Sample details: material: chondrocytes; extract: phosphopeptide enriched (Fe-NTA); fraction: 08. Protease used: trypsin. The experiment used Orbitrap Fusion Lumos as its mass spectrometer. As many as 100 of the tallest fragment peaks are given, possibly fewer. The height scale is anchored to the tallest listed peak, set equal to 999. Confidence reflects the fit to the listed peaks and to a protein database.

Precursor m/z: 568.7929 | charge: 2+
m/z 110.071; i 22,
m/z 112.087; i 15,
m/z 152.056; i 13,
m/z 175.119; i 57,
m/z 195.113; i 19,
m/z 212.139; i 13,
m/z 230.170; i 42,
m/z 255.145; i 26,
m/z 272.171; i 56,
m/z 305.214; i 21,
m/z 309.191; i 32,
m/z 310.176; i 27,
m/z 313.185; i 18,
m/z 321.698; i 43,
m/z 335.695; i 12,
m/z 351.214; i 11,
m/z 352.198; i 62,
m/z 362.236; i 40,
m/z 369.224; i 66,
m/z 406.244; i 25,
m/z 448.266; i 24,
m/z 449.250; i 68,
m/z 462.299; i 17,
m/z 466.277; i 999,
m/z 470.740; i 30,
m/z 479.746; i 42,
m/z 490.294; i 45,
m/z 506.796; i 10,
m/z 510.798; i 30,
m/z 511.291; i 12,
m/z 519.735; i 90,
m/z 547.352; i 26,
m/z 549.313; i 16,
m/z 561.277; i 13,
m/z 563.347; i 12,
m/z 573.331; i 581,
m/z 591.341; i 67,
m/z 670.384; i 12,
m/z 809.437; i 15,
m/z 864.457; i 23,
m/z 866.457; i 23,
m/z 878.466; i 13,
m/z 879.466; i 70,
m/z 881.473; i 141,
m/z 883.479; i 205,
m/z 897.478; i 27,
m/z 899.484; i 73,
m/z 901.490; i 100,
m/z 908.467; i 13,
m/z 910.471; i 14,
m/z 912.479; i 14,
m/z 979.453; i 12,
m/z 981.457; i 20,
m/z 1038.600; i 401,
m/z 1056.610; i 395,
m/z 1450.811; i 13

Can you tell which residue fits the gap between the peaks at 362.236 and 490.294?
With a residue mass of 128.059, glutamine (Q) matches the gap of 128.058.

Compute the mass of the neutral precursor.
With 1.00728 as the proton mass, (m/z − 1.00728) × 2 = 1135.571 Da.

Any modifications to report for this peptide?
Yep: a TMTpro tag on the N-terminus and phosphorylation on T3.

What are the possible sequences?
[+304.2071]-GQT[+79.9663]PPPR (almost certain, 99%)

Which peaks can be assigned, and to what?
175.119 y1, 272.171 y2, 369.224 y3, 466.277 y4, 362.236 b1, 490.294 b2, 255.145 y2-NH3, 351.214 y3-H2O, 352.198 y3-NH3, 448.266 y4-H2O, 449.250 y4-NH3, 549.313 y5-H3PO4, 573.331 b3-H3PO4, 670.384 b4-H3PO4, 462.299 a2, 195.113 internal-PP, 112.087 immonium R-NH3, 305.214 intact tag

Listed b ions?
b1 and b2.